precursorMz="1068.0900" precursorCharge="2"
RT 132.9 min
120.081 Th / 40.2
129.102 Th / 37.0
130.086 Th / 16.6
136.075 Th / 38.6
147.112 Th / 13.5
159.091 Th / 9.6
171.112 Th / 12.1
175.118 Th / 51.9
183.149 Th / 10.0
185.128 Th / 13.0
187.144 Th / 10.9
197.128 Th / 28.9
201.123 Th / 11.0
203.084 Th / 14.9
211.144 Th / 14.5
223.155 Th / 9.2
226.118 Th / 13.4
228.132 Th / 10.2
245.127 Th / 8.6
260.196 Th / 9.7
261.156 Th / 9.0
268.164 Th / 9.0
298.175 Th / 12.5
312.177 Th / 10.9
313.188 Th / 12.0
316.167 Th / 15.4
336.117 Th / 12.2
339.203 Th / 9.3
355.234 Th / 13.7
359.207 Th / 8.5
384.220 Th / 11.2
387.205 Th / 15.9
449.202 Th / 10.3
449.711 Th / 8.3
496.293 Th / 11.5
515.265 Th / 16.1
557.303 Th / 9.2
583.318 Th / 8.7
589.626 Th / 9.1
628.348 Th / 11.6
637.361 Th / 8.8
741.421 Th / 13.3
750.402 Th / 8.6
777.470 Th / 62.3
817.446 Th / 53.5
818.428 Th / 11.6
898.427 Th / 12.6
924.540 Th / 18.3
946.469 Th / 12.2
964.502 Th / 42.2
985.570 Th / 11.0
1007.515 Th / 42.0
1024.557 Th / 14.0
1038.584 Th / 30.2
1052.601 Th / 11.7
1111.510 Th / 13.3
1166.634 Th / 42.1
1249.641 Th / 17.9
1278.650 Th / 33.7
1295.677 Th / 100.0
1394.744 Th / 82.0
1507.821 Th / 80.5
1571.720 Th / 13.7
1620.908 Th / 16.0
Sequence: MALAQLLVEQNFPAIAIHR (99%)
Modifications: none
Theoretical neutral mass: 2134.1721 Da
Precursor mass error: -3.1 ppm
Intensity explained: 54%
Cleavages seen: 14 of 18
From protein: ATP-dependent RNA helicase DDX39A (DDX39A, O00148)
Species: Homo sapiens
Neutral mass: 2134.165 Da
Annotation:
* 1295.677 = y(11)
* 1394.744 = y(12)
* 1507.821 = y(13)
* 777.470 = y(7)
* 175.118 = y(1)
* 1166.634 = y(10)
* 120.081 = immonium F
* 1278.650 = y(11)-NH3
* 1038.584 = y(9)
* 924.540 = y(8)
* 515.265 = b(5)
* 1620.908 = y(14)
* 387.205 = b(4)
* 316.167 = b(3)
* 203.084 = b(2)
* 355.234 = int QLL
* 741.421 = b(7)
* 185.128 = int AL
* 313.188 = int LAQ
* 628.348 = b(6)
* 496.293 = y(4)
* 384.220 = int ALAQ
* 312.177 = y(2)
* 245.127 = int FP
* 359.207 = a(4)

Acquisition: The sample was prepared from Homo sapiens. Experimental condition: run type: fraction series; strain: HEK293; material: cells; dose: 1 mg peptide; fraction: 04. Which fragmentation method? HCD.